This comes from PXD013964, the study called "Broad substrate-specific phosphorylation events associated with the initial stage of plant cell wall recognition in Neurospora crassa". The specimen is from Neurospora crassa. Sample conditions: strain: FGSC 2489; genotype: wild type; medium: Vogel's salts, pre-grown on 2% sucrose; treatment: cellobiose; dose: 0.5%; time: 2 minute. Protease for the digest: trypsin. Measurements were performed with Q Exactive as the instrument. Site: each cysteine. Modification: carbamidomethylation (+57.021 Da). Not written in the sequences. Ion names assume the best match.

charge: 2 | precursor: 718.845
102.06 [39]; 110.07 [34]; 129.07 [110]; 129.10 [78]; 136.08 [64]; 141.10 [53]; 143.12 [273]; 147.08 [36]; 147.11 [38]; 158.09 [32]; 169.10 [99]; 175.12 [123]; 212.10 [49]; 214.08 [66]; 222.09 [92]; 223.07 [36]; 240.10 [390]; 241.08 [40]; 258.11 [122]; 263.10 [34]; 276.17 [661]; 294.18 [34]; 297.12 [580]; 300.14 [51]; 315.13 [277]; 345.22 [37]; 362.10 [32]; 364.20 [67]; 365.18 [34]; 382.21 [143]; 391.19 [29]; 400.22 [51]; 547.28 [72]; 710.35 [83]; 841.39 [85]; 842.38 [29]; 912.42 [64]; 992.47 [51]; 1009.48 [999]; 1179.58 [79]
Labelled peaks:
175.12: y1
276.17: y2
391.19: y3
547.28: y5
710.35: y6
841.39: y7
912.42: y8
1009.48: y9
1179.58: y11
258.11: b2
315.13: b3
158.09: y1-NH3
240.10: b2-H2O
241.08: b2-NH3
297.12: b3-H2O
102.06: a1
141.10: internal-PA-CO
169.10: internal-PA
300.14: internal-PAM
136.08: Imm-Y
Proposed peptide: EQGIPAMYGVDTR, probability 99%
Modifications: none; Calculated monoisotopic mass: 1435.6766 Da; Intensity explained: 75%; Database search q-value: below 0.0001; Source protein: Multifunctional protein pyr-3 (pyr-3, Q7S8A6); Residues: 134-146; Species: Neurospora crassa; Precursor neutral mass: 1435.675 Da; Stretches of unproven order: E1-Q2, G9-V10